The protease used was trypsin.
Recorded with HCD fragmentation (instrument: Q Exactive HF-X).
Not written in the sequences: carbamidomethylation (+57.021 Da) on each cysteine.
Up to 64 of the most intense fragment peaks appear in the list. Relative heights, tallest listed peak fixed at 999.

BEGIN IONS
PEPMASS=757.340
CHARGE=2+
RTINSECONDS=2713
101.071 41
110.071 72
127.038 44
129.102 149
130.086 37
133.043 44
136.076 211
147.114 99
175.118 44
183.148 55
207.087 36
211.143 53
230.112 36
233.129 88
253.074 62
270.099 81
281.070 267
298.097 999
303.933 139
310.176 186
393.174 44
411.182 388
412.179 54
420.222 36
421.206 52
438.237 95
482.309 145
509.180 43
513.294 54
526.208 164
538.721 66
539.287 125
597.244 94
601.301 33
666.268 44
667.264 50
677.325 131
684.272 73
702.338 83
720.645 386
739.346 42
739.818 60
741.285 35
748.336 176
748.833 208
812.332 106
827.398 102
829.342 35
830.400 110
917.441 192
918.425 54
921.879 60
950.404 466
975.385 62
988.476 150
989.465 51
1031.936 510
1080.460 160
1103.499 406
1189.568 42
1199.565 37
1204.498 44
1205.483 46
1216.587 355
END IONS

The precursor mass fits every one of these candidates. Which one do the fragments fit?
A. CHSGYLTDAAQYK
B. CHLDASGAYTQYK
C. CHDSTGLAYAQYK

B, namely CHLDASGAYTQYK.

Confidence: very high
Identified fragments:
147.114  y1
310.176  y2
438.237  y3
539.287  y4
702.338  y5
830.400  y7
917.441  y8
988.476  y9
1103.499  y10
1216.587  y11
677.325  y12++
298.097  b2
411.182  b3
526.208  b4
597.244  b5
684.272  b6
741.285  b7
812.332  b8
975.385  b9
538.721  b10++
1204.498  b11
129.102  y1-H2O
130.086  y1-NH3
420.222  y3-H2O
421.206  y3-NH3
1199.565  y11-NH3
393.174  b3-H2O
666.268  b6-H2O
133.043  a1
270.099  a2
748.336  p-H2O++
748.833  p-NH3++
230.112  int. TQ
101.071  immonium Q
110.071  immonium H
136.076  immonium Y